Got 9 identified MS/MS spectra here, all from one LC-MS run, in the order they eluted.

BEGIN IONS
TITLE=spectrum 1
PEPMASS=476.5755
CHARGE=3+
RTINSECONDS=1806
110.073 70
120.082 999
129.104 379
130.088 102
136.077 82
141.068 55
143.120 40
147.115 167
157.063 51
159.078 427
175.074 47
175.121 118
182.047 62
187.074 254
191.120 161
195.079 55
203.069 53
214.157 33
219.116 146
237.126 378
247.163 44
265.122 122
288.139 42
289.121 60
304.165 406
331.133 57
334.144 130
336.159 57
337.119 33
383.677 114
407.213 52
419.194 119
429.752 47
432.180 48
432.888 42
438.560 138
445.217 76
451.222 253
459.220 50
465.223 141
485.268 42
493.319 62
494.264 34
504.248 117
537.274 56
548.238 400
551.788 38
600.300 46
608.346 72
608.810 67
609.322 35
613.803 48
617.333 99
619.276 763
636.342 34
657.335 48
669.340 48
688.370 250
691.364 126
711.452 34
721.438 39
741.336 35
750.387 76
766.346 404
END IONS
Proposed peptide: NPNDEHLDFAKK (0.99)
Mods: none
Calculated mass: 1426.6841 Da
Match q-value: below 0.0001
Order not shown by the fragments: D4-E5, F9-K11
What each peak is:
110.073  imm H
120.082  imm F
129.104  y1-H2O
130.088  y1-NH3
147.115  y1
195.079  b2-NH3
247.163  y4 2+
334.144  int(DFA)
429.752  y7 2+
438.560  y11 3+
485.268  y8-H2O 2+
493.319  y4
551.788  y9 2+
600.300  y10-NH3 2+
608.346  y5
608.810  y10 2+
657.335  y11 2+
721.438  y6
Looks chimeric with: TYALGGNEK [z=2] - b2 265.122, b3 336.159, y5 504.248, y6 617.333, y7 688.370

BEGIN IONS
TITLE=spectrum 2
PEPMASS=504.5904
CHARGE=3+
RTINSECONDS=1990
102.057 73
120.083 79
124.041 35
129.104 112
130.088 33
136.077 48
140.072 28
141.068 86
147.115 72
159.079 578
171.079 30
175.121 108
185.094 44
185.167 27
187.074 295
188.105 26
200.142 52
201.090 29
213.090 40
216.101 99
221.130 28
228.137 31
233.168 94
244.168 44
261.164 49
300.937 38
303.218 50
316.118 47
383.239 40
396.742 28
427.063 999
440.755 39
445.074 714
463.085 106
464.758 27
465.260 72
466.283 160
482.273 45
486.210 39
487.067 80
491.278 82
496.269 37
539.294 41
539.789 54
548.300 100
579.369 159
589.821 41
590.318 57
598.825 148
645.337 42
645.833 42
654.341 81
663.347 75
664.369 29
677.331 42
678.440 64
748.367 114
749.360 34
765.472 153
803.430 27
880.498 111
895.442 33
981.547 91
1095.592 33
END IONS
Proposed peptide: DAETNTDSVIYKR (0.99)
Mods: none
Calculated mass: 1510.7264 Da
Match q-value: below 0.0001
Order not shown by the fragments: D1-A2
What each peak is:
102.057  imm E
136.077  imm Y
159.079  a2
175.121  y1
187.074  b2
188.105  int(TN-CO)
201.090  int(AE)
216.101  int(TN)
303.218  y2
316.118  b3
383.239  y6 2+
440.755  y7 2+
466.283  y3
482.273  y8-H2O 2+
491.278  y8 2+
539.294  y9-H2O 2+
539.789  y9-NH3 2+
548.300  y9 2+
579.369  y4
589.821  y10-H2O 2+
590.318  y10-H2O 2+ isotope
598.825  y10 2+
654.341  y11-H2O 2+
663.347  y11 2+
678.440  y5
765.472  y6
880.498  y7
981.547  y8
1095.592  y9

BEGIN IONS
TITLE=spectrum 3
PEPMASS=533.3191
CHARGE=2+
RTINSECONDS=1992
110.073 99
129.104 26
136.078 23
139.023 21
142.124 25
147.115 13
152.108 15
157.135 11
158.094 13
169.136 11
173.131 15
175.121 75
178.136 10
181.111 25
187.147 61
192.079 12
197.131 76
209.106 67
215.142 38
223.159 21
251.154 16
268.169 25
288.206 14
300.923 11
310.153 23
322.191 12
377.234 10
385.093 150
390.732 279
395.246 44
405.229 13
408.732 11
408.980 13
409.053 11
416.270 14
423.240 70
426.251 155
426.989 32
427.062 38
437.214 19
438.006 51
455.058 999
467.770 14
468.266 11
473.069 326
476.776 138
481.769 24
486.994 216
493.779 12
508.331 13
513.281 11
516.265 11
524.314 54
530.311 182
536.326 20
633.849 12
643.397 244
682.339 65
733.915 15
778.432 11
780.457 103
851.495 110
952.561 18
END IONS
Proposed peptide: LTAHINQLR (0.99)
Mods: none
Calculated mass: 1064.6091 Da
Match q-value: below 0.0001
Order not shown by the fragments: none
What each peak is:
110.073  imm H
158.094  y1-NH3
175.121  y1
181.111  int(AH-CO)
187.147  a2
197.131  b2-H2O
209.106  int(AH)
215.142  b2
223.159  int(HI-CO)
251.154  int(HI)
268.169  b3-H2O
288.206  y2
310.153  int(TAH)
322.191  int(AHI)
390.732  y6 2+
395.246  a4
405.229  b4-H2O
416.270  y3
423.240  b4
426.251  y7 2+
467.770  y8-H2O 2+
468.266  y8-NH3 2+
476.776  y8 2+
508.331  a5
513.281  y4-NH3
524.314  prec-H2O 2+
530.311  y4
536.326  b5
643.397  y5
778.432  b7
780.457  y6
851.495  y7

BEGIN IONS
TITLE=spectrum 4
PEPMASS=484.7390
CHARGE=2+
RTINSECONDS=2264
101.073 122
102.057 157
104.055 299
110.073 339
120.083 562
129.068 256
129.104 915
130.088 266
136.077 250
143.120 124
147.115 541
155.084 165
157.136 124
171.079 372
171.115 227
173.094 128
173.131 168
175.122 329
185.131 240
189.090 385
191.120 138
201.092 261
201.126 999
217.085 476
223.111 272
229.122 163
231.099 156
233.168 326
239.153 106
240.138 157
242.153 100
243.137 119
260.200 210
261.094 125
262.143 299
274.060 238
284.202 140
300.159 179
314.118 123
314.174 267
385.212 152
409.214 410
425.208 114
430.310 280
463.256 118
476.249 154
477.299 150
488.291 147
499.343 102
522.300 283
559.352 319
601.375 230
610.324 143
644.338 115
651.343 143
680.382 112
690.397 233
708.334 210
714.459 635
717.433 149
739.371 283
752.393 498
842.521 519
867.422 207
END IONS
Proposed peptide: TDTEIFDK (0.99)
Mods: none
Calculated mass: 967.4498 Da
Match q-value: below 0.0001
Order not shown by the fragments: none
What each peak is:
102.057  imm E
120.083  imm F
129.104  y1-H2O
130.088  y1-NH3
147.115  y1
189.090  a2
217.085  b2
262.143  y2
409.214  y3
425.208  y7-H2O 2+
522.300  y4
651.343  y5
752.393  y6
867.422  y7

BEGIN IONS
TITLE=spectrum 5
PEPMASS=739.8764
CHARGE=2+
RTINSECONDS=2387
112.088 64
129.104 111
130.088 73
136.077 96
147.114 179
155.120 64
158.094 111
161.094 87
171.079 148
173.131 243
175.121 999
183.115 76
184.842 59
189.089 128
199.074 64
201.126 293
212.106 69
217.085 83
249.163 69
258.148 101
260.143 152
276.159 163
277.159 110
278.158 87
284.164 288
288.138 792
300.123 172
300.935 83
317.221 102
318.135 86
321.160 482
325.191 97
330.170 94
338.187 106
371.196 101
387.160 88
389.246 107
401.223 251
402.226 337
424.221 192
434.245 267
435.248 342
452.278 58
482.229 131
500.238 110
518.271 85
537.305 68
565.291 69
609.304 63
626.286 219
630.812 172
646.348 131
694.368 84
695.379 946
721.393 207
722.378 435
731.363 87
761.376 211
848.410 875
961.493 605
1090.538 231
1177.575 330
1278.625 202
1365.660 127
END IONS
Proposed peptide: LSTSELSDQEIEK (0.99)
Mods: none
Calculated mass: 1477.7148 Da
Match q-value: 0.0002
Order not shown by the fragments: Q9-E10
What each peak is:
129.104  y1-H2O
130.088  y1-NH3
147.114  y1
173.131  a2
183.115  b2-H2O
201.126  b2
258.148  y2-H2O
276.159  y2
284.164  b3-H2O
300.123  int(TSE-H2O)
318.135  int(TSE)
330.170  int(SEL)
371.196  b4-H2O
389.246  y3
500.238  b5-H2O
630.812  y11-H2O 2+
646.348  y5
731.363  prec-NH3 2+
761.376  y6
848.410  y7
961.493  y8
1090.538  y9
1177.575  y10
1278.625  y11
1365.660  y12

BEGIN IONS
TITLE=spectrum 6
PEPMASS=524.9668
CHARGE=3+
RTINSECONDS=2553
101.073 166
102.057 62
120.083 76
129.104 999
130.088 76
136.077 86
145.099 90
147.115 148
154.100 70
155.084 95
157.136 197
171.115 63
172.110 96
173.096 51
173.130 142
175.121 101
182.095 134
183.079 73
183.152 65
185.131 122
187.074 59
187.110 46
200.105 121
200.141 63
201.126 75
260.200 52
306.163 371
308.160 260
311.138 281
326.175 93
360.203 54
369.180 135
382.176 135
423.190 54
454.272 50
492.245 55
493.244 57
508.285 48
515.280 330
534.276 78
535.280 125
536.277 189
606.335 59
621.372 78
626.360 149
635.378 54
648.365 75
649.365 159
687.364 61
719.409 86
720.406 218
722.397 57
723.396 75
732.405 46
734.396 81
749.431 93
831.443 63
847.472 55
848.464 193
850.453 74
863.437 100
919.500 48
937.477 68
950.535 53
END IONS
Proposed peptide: TAKPIDPTQLM[Oxidation]TLK (0.90)
Mods: oxidation on M11
Calculated mass: 1571.8593 Da
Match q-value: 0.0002
Order not shown by the fragments: T1-A2, K3-D6, P7-T8, M11-T12
What each peak is:
101.073  imm Q
129.104  y1-H2O
130.088  y1-NH3
145.099  a2
147.115  y1
155.084  b2-H2O
173.096  b2
260.200  y2
508.285  y4
621.372  y5
626.360  b6
732.405  y6-NH3
749.431  y6

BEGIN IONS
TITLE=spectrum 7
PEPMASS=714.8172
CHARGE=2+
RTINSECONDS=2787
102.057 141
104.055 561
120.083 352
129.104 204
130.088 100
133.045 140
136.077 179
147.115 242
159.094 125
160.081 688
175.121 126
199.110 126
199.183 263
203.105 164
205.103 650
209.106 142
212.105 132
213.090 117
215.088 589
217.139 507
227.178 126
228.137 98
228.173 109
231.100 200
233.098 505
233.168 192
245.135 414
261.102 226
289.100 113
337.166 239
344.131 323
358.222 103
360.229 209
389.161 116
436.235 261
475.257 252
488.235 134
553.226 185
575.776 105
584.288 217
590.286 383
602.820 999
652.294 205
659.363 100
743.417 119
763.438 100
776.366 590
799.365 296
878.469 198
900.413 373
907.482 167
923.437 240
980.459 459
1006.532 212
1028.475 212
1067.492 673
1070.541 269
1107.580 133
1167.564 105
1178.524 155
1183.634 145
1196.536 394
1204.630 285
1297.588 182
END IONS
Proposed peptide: MTESGFWDDNVK (0.99)
Mods: none
Calculated mass: 1427.6027 Da
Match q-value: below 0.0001
Order not shown by the fragments: N10-V11
What each peak is:
102.057  imm E
104.055  imm M
120.083  imm F
129.104  y1-H2O
130.088  y1-NH3
147.115  y1
159.094  imm W
203.105  int(TE-CO)
205.103  a2
213.090  int(TE-H2O)
215.088  b2-H2O
228.173  y2-H2O
231.100  int(TE)
233.098  b2
344.131  b3-H2O
360.229  y3
475.257  y4
590.286  y5
776.366  y6
923.437  y7
980.459  y8
1067.492  y9
1178.524  y10-H2O
1196.536  y10
1297.588  y11

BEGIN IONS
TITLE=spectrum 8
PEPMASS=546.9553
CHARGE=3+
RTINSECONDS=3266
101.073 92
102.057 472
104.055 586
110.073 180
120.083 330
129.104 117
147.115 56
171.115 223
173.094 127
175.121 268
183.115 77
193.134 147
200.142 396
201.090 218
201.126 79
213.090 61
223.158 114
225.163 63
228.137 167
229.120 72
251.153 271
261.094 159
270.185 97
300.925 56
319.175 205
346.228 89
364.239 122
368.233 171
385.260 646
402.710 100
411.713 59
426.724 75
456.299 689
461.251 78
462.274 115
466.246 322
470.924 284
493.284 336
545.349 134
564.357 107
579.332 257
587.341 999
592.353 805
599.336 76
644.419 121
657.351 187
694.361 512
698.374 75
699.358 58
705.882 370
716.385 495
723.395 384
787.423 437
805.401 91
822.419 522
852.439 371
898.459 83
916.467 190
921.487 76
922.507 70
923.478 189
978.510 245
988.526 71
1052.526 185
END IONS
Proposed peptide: HLIEVMEAEMAPIR (0.99)
Mods: none
Calculated mass: 1637.8269 Da
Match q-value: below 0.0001
Order not shown by the fragments: H1-L2, P12-I13
What each peak is:
102.057  imm E
104.055  imm M
110.073  imm H
173.094  int(EA-CO)
175.121  y1
193.134  y3 2+
201.090  int(EA)
201.126  int(EV-CO)
223.158  a2
229.120  int(EV)
251.153  b2
261.094  int(ME)
346.228  b3-H2O
364.239  b3
368.233  y3-NH3
385.260  y3
426.724  b7 2+
456.299  y4
493.284  b4
564.357  a5
587.341  y5
592.353  b5
698.374  y6-H2O
699.358  y6-NH3
716.385  y6
723.395  b6
787.423  y7
852.439  b7
898.459  y8-H2O
916.467  y8
923.478  b8
1052.526  b9

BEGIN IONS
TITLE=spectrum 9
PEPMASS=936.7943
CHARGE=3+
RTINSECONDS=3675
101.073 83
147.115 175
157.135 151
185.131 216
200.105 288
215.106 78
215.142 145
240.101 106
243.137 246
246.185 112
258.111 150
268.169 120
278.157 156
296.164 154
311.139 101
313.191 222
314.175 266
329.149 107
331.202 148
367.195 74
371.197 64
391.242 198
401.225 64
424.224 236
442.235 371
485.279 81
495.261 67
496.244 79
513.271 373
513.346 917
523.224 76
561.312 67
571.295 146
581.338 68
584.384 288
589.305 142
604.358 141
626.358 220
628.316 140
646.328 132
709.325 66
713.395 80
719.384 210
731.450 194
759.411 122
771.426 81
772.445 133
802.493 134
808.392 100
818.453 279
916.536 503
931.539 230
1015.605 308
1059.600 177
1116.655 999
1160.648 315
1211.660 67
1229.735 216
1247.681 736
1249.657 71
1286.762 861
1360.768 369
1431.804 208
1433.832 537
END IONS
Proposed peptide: DVVFANHPGTPLPYFDMVVMNDTTK (0.90)
Mods: none
Calculated mass: 2807.3299 Da
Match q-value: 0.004
Order not shown by the fragments: D1-V2, F4-N6, H7-V18, M20-T24
What each peak is:
147.115  y1
215.106  b2
296.164  b3-H2O
314.175  b3
331.202  y3-H2O
628.316  b6-H2O
646.328  b6
709.325  y6
808.392  y7
Looks chimeric with: ALEQALSTQIVDNVLMK [z=2] - b2 185.131, y2 278.157, y3 391.242, b4 442.235, b5 513.271, y5 604.358, b6 626.358, b7 713.395, y6 719.384, y7 818.453, y8 931.539, y9 1059.600, y10 1160.648, y11 1247.681, y12 1360.768, y13 1431.804

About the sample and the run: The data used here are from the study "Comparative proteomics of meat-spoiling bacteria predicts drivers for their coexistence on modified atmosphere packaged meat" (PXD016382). Sample details: material: bacterial cells; medium: meat simulation medium; time: exponential growth phase. Protease for the digest: trypsin. Mass spectrometer: Q Exactive HF-X. Fragmentation method: HCD.